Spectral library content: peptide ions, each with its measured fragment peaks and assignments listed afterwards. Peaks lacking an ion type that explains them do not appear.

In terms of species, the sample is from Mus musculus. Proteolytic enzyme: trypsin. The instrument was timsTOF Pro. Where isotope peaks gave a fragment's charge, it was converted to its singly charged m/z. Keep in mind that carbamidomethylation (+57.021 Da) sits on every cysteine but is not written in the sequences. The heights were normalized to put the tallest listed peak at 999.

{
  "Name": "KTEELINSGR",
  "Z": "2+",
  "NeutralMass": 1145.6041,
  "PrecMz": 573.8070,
  "mz_values": [359.192, 416.187, 546.302, 659.380, 714.402, 788.424, 899.460, 917.465, 1000.499, 1018.521, 1146.609],
  "intensity_values": [14, 60, 69, 145, 28, 110, 26, 207, 35, 189, 999],
  "ion": ["b3", "y4-NH3", "y5", "y6", "b6", "y7", "y8-H2O", "y8", "y9-H2O", "y9", "precursor"]
}
Estimated probability: 99%